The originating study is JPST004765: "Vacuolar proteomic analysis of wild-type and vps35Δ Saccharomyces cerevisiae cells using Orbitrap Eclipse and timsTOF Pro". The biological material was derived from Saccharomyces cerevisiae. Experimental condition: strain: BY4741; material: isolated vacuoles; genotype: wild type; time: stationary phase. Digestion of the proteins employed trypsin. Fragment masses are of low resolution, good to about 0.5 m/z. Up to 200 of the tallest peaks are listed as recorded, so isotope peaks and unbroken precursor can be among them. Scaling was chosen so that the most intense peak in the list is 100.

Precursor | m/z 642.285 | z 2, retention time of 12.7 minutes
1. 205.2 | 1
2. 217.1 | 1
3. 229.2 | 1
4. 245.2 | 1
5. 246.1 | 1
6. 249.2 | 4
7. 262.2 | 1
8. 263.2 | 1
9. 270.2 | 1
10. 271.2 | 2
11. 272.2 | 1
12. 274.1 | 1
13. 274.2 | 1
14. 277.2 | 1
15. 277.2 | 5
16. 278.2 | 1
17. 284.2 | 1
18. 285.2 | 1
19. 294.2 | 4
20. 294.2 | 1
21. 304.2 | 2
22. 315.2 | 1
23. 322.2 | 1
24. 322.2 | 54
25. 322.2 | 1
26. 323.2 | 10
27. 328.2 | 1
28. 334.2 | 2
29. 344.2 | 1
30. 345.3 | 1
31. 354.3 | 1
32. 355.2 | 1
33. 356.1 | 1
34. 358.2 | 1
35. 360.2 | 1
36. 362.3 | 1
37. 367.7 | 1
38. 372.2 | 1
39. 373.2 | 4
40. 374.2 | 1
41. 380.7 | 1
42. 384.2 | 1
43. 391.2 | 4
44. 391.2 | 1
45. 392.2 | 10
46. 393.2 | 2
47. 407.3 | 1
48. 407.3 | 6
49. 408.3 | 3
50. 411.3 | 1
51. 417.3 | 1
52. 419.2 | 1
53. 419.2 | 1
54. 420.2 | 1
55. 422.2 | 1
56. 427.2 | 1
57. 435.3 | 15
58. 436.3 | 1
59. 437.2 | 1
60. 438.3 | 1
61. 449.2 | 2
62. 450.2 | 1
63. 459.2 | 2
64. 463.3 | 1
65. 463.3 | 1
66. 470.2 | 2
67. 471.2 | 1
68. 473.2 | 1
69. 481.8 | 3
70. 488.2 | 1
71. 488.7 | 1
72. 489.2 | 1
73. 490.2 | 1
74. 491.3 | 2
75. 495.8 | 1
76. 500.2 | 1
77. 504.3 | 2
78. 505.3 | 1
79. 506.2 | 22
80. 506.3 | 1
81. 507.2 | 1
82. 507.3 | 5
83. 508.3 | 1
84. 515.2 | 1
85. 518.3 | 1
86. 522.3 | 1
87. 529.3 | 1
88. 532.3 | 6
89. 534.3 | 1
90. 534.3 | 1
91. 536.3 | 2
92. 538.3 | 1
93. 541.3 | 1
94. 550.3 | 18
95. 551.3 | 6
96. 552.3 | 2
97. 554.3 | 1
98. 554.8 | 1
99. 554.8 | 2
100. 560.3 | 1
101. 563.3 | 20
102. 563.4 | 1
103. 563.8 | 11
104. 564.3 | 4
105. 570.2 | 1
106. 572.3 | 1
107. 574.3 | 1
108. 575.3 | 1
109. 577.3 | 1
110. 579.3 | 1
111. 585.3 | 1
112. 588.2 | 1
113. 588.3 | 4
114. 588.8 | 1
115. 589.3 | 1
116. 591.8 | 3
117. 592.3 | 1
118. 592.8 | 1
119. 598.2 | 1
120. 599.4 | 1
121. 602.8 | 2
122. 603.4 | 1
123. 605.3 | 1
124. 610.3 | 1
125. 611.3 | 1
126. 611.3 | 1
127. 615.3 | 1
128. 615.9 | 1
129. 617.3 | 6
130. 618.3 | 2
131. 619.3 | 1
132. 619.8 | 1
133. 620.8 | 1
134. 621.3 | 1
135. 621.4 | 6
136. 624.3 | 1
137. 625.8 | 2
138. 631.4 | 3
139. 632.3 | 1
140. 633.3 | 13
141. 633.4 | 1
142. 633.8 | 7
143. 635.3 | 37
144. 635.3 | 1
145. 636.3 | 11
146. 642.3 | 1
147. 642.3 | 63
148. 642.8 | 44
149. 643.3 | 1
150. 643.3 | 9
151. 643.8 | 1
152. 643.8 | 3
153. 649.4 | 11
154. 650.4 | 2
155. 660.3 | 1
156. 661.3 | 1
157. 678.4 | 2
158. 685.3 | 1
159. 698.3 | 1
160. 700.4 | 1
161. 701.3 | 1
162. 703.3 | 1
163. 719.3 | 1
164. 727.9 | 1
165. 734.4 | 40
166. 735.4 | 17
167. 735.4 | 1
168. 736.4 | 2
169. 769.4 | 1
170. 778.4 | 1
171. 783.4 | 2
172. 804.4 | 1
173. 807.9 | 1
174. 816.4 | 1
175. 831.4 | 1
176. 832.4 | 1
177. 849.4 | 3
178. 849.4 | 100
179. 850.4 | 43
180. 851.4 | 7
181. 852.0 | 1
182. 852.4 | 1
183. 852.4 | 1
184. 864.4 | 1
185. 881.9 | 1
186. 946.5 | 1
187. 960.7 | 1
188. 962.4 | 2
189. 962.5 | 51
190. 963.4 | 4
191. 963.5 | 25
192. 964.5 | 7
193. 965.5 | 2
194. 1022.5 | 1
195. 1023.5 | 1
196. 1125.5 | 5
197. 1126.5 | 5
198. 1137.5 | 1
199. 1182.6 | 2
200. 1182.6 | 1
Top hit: TGYLDVEDEDK
Posterior probability: 99%
Modifications: none | Elemental formula: C54H82N12O24 | Calculated mass: 1282.5565 Da | Intensity explained: 57% | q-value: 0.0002 | Protein match: Carboxypeptidase Y (PRC1, P00729) | Residues: 129-139 | Organism: Saccharomyces cerevisiae | Termini: one end was not made by the enzyme | Order not shown by the fragments: E9-K11
Fragment assignments: 294.2 is a3, 304.2 is b3-H2O, 322.2 is b3, 373.2 is y3-H2O, 374.2 is y3-H2O 13C, 391.2 is y3, 407.3 is a4, 435.3 is b4, 436.3 is b4 13C, 481.8 is y8(2+), 506.2 is y4, 532.3 is b5-H2O, 550.3 is b5, 551.3 is b5 13C, 563.3 is y9(2+), 591.8 is y10(2+), 617.3 is y5-H2O, 621.4 is a6, 631.4 is b6-H2O, 632.3 is b6-H2O 13C, 633.3 is p-H2O(2+), 635.3 is y5, 649.4 is b6, 650.4 is b6 13C, 734.4 is y6, 735.4 is y6 13C, 849.4 is y7, 850.4 is y7 13C, 962.5 is y8, 963.4 is y8 13C, 1125.5 is y9, 1126.5 is y9 13C